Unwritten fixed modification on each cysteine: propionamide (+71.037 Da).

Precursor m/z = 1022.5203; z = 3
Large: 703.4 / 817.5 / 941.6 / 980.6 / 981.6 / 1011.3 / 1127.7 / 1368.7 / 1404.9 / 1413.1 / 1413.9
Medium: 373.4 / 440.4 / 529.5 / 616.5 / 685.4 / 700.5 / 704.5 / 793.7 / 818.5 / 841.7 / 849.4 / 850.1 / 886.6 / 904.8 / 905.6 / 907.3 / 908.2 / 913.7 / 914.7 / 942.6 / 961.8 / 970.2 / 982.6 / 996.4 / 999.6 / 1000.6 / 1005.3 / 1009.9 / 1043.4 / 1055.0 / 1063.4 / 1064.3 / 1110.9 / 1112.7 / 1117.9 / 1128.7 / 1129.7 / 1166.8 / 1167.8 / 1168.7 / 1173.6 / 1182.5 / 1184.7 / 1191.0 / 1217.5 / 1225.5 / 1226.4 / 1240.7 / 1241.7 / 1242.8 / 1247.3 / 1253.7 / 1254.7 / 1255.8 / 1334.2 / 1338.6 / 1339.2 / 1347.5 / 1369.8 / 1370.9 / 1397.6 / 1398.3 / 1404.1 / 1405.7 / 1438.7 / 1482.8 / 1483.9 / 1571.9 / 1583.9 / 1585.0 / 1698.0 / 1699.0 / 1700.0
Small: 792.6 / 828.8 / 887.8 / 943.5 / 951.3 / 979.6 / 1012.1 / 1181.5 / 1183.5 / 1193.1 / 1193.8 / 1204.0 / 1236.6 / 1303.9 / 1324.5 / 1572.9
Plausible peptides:
- LKPQVDLFWLQNTNDSWYNSSGVVVR, 0.99
Theoretical neutral mass: 3064.5407 Da | Matched intensity: 50% | Backbone bonds with an ion: 15 of 25 | Precursor neutral mass: 3064.539 Da
What each peak is:
mz,ion
373.4,y3
529.5,y5
616.5,y6
703.4,y7
817.5,y8
980.6,y9
1166.8,y10
1253.7,y11
1368.7,y12
913.7,y16++
970.2,y17++
1193.1,y20++
1413.1,y24++
941.6,b8
1127.7,b9
1240.7,b10
1583.9,b13
1698.0,b14
907.3,b15++
1182.5,b19++
1347.5,b23++
1236.6,y11-NH3
792.6,y14++ or b13++
849.4,y15++ or b14++
1482.8,y13 or b12
704.5,y7 isotope
818.5,y8 isotope
942.6,b8 isotope
981.6,y9 isotope
1128.7,b9 isotope
1241.7,b10 isotope
1254.7,y11 isotope
1369.8,y12 isotope
1585.0,b13 isotope
1699.0,b14 isotope

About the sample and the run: Conditions of this sample: run type: fraction series; organism: Methanosaeta and Candidatus Velamenicoccus archaeovorus (enrichment culture); material: cells; medium: methanogenic medium with limonene as carbon source; extract: 10 000 S pellet (10kS cells); fraction: gel slice 10. Proteolytic enzyme: trypsin. Fragmentation: CID; instrument: LTQ Orbitrap Velos. Fragment m/z values are accurate only to about 0.5.